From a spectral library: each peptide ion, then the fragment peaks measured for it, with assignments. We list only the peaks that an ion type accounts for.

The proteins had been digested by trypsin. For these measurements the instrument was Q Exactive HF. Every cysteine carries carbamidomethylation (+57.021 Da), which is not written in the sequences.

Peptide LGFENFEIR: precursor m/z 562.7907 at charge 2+
84.045[0.04] "immonium E-18"
86.097[1.00] "immonium L/I"
102.055[0.09] "immonium E"
120.081[0.93] "immonium F"
143.118[0.09] "a2"
157.108[0.02] "y1-18"
158.091[0.03] "y1-17"
171.112[0.11] "b2"
175.119[0.18] "y1"
177.102[0.10] "int GF-28"
205.097[0.03] "int GF"
249.123[0.11] "int FE-28"
277.119[0.03] "int FE"
288.203[0.17] "y2"
391.157[0.03] "int FEN"
417.245[0.02] "y3"
661.333[0.03] "y5-17"
678.358[0.22] "y5"
807.398[0.27] "y6"
954.459[0.10] "y7"
1011.487[0.23] "y8"
Probability correct: 99%

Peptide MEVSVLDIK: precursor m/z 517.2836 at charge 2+
72.081[0.43] "immonium V"
84.045[0.09] "immonium E-18"
84.081[0.14] "immonium K-17"
86.097[0.73] "immonium L/I"
102.055[0.10] "immonium E"
104.053[1.00] "immonium M"
129.102[0.28] "y1-18"
130.086[0.16] "y1-17"
147.113[0.44] "y1"
159.113[0.13] "int VS-28"
187.107[0.28] "int VS"
201.122[0.14] "int EV-28"
213.159[0.05] "int VL"
229.118[0.11] "int EV"
233.095[0.90] "a2"
242.186[0.07] "y2-18"
260.196[0.55] "y2"
261.090[0.79] "b2"
268.165[0.13] "int VSV-18"
286.175[0.07] "int VSV"
300.191[0.07] "int SVL"
328.186[0.14] "int VLD"
360.157[0.05] "b3"
375.224[0.19] "y3"
415.217[0.28] "int EVSV"
488.307[0.20] "y4"
587.372[0.07] "y5"
674.406[0.28] "y6"
773.476[0.23] "y7"
902.511[0.07] "y8"
Probability correct: 99%